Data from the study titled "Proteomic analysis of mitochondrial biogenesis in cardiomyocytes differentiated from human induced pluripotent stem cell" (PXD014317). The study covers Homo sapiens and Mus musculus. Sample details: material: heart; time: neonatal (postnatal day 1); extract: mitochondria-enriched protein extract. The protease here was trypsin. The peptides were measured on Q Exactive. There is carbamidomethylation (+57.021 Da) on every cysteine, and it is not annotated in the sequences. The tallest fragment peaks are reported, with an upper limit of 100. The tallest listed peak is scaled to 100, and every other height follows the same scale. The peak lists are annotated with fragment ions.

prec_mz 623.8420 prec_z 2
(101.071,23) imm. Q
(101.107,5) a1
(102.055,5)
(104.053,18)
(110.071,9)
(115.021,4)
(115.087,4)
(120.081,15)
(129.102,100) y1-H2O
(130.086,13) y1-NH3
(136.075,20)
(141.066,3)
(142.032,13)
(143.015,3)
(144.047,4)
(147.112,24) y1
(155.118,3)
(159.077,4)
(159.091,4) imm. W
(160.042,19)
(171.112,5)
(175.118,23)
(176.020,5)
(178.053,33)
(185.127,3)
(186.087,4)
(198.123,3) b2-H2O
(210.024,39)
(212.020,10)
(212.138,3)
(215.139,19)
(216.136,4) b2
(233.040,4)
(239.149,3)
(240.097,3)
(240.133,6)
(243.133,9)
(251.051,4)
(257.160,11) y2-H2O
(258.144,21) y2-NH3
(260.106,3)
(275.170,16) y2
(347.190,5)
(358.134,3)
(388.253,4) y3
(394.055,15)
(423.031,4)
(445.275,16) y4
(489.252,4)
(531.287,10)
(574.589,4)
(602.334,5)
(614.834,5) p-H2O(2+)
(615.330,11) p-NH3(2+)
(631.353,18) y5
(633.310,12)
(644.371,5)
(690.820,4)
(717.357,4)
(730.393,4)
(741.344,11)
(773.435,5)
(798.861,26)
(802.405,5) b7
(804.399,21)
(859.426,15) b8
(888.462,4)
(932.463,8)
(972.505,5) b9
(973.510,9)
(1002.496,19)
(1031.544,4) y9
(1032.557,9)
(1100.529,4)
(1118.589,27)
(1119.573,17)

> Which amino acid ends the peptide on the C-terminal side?
It is lysine (K).

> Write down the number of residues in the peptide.
A total of 11 residues.

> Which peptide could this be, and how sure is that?
  KSADTLWGIQK [99%]

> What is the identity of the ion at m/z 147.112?
The signal at m/z 147.112 is annotated y1: the last residue (K), charge 1+.